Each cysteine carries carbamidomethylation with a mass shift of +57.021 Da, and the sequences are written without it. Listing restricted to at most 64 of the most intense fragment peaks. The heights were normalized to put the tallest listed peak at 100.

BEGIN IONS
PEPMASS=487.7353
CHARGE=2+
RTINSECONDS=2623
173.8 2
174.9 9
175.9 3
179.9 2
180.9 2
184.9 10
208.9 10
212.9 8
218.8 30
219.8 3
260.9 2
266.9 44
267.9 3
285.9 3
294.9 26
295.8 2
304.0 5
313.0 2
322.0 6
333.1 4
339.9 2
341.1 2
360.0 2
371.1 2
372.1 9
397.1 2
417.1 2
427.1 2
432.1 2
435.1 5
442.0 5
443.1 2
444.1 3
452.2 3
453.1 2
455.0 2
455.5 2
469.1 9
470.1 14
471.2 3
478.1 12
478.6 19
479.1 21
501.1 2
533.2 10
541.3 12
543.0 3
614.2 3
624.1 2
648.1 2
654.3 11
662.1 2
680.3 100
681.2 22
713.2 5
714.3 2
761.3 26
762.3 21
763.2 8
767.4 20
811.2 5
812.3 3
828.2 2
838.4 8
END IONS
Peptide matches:
- YMFTVADK 99%
Formula: C45H67N9O13S
Share of listed intensity explained: 43%
Bond coverage: 5 of 7
Neutral mass: 973.456 Da
Order taken from the database: Y1-M2, D7-K8
Peak annotations: 333.1 y3; 432.1 y4; 533.2 y5; 680.3 y6; 294.9 b2; 442.0 b3; 543.0 b4; 713.2 b6; 614.2 a5; 266.9 a2 or y5²⁺; 478.6 precursor-H2O²⁺; 443.1 b3+i; 681.2 y6+i; 714.3 b6+i

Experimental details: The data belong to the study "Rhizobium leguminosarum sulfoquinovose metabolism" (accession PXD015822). Origin (species): Rhizobium cf. leguminosarum. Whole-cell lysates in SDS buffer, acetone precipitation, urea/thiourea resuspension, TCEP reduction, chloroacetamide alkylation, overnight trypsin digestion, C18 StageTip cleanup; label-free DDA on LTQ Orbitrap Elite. Proteolysis was carried out with trypsin. Instrument: LTQ Orbitrap Elite, CID. MS2 resolution: low (0.5 m/z tolerance).